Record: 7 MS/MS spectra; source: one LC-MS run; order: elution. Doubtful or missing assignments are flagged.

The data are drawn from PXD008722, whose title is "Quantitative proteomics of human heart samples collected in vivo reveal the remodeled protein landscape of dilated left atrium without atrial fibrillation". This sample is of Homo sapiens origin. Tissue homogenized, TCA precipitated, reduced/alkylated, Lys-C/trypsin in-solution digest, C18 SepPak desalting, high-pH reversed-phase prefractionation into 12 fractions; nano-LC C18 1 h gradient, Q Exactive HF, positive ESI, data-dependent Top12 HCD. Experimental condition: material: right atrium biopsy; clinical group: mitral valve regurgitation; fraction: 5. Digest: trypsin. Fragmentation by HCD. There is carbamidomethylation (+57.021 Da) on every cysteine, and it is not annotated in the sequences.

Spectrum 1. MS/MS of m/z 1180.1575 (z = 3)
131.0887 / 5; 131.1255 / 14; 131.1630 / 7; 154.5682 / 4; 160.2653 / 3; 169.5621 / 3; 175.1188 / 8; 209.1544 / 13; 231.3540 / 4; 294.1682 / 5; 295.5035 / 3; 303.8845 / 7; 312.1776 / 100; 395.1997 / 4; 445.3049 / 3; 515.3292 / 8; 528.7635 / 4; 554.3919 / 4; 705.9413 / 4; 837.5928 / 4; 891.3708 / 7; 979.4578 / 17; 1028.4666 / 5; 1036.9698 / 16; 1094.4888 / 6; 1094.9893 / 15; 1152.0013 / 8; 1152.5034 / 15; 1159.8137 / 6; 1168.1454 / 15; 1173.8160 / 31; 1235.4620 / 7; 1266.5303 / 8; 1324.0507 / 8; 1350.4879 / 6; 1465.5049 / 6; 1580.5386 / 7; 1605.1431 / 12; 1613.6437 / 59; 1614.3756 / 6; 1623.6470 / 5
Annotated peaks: 175.1188 -> y1, 294.1682 -> b2, 312.1776 -> y2, 528.7635 -> y8++, 891.3708 -> b7, 979.4578 -> y16++, 1028.4666 -> y17-NH3++, 1036.9698 -> y17++, 1094.4888 -> y18++, 1094.9893 -> y18++ iso1, 1152.0013 -> y19++, 1152.5034 -> y19++ iso1, 1173.8160 -> precursor-H2O+++, 1235.4620 -> b10, 1266.5303 -> y21++, 1324.0507 -> y22++, 1350.4879 -> b11, 1465.5049 -> b12, 1580.5386 -> b13, 1605.1431 -> b27-NH3++, 1613.6437 -> b27++
Assignment: HRSHEEDDNDDDDVSTEYGHQAHRHQDHR at M+1 [90%]
Mods: none; Share of listed intensity explained: 74%; Backbone bonds with an ion: 10 of 28; Protein: Sarcoplasmic reticulum histidine-rich calcium-binding protein (HRC, P23327)

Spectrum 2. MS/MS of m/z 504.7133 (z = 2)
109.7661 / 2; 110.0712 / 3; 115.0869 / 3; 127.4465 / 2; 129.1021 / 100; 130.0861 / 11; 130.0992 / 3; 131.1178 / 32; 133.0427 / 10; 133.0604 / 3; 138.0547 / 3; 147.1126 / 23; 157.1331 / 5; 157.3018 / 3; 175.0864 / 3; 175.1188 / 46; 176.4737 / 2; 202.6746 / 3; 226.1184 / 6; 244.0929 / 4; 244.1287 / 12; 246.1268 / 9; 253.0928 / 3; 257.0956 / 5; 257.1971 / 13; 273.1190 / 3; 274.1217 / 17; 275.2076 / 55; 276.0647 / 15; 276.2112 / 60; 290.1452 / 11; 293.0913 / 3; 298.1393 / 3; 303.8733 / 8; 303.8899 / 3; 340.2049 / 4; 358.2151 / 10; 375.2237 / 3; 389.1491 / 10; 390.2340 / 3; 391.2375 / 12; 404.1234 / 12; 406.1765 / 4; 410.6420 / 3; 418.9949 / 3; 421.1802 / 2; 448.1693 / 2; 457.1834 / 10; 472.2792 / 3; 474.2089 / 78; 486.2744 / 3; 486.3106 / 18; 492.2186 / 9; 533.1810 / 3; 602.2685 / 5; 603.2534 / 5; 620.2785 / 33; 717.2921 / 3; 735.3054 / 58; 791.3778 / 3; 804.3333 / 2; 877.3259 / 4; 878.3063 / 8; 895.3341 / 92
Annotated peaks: 133.0427 -> imm(C(cam)), 175.1188 -> y1, 244.0929 -> internal DQ, 246.1268 -> a2, 273.1190 -> y2-NH3, 274.1217 -> b2, 276.0647 -> internal CD, 290.1452 -> y2, 389.1491 -> b3, 404.1234 -> internal CDQ, 448.1693 -> y6++, 474.2089 -> y3-H2O, 492.2186 -> y3, 602.2685 -> y4-H2O, 603.2534 -> y4-NH3, 620.2785 -> y4, 717.2921 -> y5-H2O, 735.3054 -> y5, 877.3259 -> y6-H2O, 878.3063 -> y6-NH3, 895.3341 -> y6
Assignment: ICDQW[Oxidation]DR [90%]
Mods: oxidation on W5; Share of listed intensity explained: 49%; Backbone bonds with an ion: 6 of 6; Protein: Alpha-actinin-2 (ACTN2, P35609)

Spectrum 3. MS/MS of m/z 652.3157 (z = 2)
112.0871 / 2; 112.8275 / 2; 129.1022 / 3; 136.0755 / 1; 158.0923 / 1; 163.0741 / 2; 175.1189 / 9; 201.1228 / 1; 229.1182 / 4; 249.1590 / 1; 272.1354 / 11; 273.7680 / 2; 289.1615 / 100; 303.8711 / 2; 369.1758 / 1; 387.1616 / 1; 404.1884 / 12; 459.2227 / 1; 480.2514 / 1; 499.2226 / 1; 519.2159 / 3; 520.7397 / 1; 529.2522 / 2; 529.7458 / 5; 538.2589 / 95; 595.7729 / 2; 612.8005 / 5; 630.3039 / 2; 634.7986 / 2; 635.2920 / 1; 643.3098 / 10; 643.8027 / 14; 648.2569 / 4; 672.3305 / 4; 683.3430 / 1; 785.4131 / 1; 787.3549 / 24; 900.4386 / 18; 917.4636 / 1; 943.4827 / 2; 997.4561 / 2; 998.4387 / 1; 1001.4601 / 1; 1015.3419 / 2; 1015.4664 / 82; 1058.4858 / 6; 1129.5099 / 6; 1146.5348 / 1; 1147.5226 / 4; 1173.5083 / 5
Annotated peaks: 112.0871 -> imm(R-NH3), 158.0923 -> y1-NH3, 175.1189 -> y1, 201.1228 -> a2, 229.1182 -> b2, 272.1354 -> y2-NH3, 289.1615 -> y2, 369.1758 -> b4-H2O, 387.1616 -> y3-NH3, 404.1884 -> y3, 459.2227 -> y7++, 519.2159 -> y4, 529.2522 -> y9-H2O++, 529.7458 -> y9-NH3++, 538.2589 -> y9++, 595.7729 -> y10++, 643.3098 -> precursor-H2O++, 643.8027 -> precursor-NH3++, 648.2569 -> y5, 785.4131 -> b7, 900.4386 -> b8, 997.4561 -> b9-H2O, 998.4387 -> b9-NH3, 1001.4601 -> y8-NH3, 1015.4664 -> b9, 1058.4858 -> y9-NH3, 1129.5099 -> b10, 1173.5083 -> y10-NH3
Assignment: LN[Deamidated]GTLREDDNR [99%]
Mods: deamidation on N2; Share of listed intensity explained: 86%; Backbone bonds with an ion: 8 of 10; Protein: Splicing factor 1 (SF1, Q15637)

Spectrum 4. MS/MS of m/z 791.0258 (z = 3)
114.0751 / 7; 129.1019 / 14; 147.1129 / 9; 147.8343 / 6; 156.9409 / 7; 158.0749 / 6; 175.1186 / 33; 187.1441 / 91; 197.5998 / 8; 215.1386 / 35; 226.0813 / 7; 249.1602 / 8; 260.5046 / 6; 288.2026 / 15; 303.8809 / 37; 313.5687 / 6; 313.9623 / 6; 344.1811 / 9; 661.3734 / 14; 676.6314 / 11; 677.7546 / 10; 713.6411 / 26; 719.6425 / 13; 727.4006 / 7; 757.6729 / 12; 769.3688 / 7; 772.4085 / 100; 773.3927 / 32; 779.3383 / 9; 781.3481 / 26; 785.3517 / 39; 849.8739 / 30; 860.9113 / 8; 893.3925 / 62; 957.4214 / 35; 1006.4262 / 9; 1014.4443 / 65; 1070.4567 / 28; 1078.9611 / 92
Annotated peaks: 175.1186 -> y1, 187.1441 -> a2, 215.1386 -> b2, 344.1811 -> b3, 676.6314 -> y16+++, 719.6425 -> y17+++, 781.3481 -> y12++, 785.3517 -> precursor-NH3+++, 849.8739 -> y13++, 893.3925 -> y14++, 957.4214 -> y15++, 1014.4443 -> y16++, 1070.4567 -> y17-NH3++, 1078.9611 -> y17++
Assignment: TLENQSHETLEREN[Deamidated]QECPR [45%]; or TLENQSHETLERENQ[Deamidated]ECPR [35%]
The doubt is over which residue is modified.

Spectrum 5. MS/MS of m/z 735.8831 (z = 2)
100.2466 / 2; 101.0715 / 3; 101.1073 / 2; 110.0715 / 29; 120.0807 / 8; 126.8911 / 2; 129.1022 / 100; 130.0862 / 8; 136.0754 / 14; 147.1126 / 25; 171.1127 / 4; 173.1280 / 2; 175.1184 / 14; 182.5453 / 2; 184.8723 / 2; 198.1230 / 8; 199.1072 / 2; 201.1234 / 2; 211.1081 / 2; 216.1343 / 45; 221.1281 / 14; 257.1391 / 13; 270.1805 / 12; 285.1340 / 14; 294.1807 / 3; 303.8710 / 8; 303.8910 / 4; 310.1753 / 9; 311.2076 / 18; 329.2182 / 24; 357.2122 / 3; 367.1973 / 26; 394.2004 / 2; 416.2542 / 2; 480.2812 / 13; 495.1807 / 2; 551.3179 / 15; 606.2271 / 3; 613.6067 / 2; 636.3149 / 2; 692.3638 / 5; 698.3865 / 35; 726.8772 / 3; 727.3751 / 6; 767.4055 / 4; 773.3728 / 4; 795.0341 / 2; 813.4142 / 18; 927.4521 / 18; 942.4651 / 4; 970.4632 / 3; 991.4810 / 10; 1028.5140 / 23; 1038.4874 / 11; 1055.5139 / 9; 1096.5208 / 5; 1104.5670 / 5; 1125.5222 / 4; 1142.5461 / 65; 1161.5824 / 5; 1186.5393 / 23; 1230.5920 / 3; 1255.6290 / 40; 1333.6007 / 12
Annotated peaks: 101.0715 -> imm(Q), 101.1073 -> imm(K), 120.0807 -> imm(F), 129.1022 -> y1-H2O, 130.0862 -> y1-NH3, 136.0754 -> imm(Y), 147.1126 -> y1, 171.1127 -> internal LG, 173.1280 -> internal LS-CO, 198.1230 -> b2-H2O, 199.1072 -> b2-NH3, 201.1234 -> internal LS, 216.1343 -> b2, 310.1753 -> y2, 311.2076 -> b3-H2O, 329.2182 -> b3, 367.1973 -> y3, 416.2542 -> b4, 480.2812 -> y4, 551.3179 -> y5, 692.3638 -> y12++, 698.3865 -> y6, 726.8772 -> precursor-H2O++, 727.3751 -> precursor-NH3++, 773.3728 -> b7, 813.4142 -> y7, 927.4521 -> y8, 991.4810 -> b9, 1038.4874 -> y9-NH3, 1055.5139 -> y9, 1104.5670 -> b10, 1125.5222 -> y10-NH3, 1142.5461 -> y10, 1161.5824 -> b11, 1255.6290 -> y11
Assignment: SKLSQNN[Deamidated]FALGYK [98%]
Mods: deamidation on N7; Share of listed intensity explained: 72%; Backbone bonds with an ion: 12 of 12; Protein: Non-selective voltage-gated ion channel VDAC3 (VDAC3, Q9Y277)

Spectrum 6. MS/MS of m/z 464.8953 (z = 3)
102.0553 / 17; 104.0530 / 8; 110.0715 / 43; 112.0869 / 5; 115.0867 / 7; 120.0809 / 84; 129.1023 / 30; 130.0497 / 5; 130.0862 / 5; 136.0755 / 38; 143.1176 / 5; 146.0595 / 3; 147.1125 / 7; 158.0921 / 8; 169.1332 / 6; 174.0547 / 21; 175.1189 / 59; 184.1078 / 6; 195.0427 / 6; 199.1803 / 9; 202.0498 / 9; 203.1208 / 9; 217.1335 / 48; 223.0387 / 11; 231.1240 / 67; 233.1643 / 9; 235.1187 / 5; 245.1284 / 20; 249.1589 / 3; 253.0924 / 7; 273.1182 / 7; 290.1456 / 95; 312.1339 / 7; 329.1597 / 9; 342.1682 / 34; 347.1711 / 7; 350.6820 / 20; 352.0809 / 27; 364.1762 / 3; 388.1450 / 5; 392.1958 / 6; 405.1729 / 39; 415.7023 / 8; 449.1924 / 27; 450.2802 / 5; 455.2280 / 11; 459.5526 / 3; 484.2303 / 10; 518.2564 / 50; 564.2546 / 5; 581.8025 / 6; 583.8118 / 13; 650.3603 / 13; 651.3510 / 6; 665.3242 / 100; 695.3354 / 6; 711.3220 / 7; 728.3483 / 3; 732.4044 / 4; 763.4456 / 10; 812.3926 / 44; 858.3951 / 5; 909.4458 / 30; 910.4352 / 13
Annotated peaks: 110.0715 -> imm(H), 112.0869 -> imm(R-NH3), 120.0809 -> imm(F), 158.0921 -> y1-NH3, 175.1189 -> y1, 217.1335 -> internal PF-CO, 235.1187 -> internal HP, 245.1284 -> internal PF, 273.1182 -> y2-NH3, 290.1456 -> y2, 329.1597 -> b2-H2O, 347.1711 -> b2, 388.1450 -> y3-NH3, 392.1958 -> internal PFF, 405.1729 -> y3, 455.2280 -> y7++, 484.2303 -> b3, 518.2564 -> y4, 564.2546 -> b4-NH3, 665.3242 -> y5, 711.3220 -> b5-NH3, 728.3483 -> b5, 812.3926 -> y6, 858.3951 -> b6-NH3, 909.4458 -> y7
Assignment: W[Dioxidation]KHPFFLDDR [85%]
Mods: dioxidation on W1; Share of listed intensity explained: 59%; Backbone bonds with an ion: 8 of 9; Protein: Acid ceramidase (ASAH1, Q13510)

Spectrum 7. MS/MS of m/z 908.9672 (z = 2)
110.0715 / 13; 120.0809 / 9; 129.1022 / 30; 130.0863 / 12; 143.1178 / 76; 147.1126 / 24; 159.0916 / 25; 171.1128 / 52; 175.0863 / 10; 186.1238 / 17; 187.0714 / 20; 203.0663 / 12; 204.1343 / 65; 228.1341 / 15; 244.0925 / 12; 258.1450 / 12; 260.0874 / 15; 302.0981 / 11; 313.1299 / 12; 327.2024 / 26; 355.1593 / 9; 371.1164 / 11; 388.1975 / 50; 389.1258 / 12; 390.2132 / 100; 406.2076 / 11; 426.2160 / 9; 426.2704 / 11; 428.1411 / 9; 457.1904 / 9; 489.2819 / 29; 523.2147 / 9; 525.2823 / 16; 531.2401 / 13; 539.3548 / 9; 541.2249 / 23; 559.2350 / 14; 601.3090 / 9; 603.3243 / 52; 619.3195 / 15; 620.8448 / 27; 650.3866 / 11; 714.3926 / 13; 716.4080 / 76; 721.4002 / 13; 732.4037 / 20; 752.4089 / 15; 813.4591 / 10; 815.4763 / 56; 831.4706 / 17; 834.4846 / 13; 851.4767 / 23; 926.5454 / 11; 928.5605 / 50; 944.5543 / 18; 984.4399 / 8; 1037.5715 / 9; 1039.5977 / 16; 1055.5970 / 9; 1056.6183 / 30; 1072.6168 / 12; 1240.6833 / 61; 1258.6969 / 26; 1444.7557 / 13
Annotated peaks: 129.1022 -> y1-H2O, 130.0863 -> y1-NH3, 143.1178 -> a2, 147.1126 -> y1, 159.0916 -> imm(W), 171.1128 -> b2, 186.1238 -> y2-H2O, 187.0714 -> internal GE, 203.0663 -> internal SD, 204.1343 -> y2, 228.1341 -> internal LN, 258.1450 -> b3, 260.0874 -> internal SDG, 302.0981 -> internal DGE, 327.2024 -> internal VLN, 355.1593 -> b4-H2O, 390.2132 -> y3, 426.2704 -> internal VLNV, 489.2819 -> y4, 531.2401 -> a6, 541.2249 -> b6-H2O, 559.2350 -> b6, 603.3243 -> y5, 716.4080 -> y6, 815.4763 -> y7, 928.5605 -> y8, 984.4399 -> b9-H2O, 1039.5977 -> y9-NH3, 1056.6183 -> y9, 1258.6969 -> y10, 1444.7557 -> y12
Assignment: GLSDGEW[Oxidation]QLVLNVWGK [75%]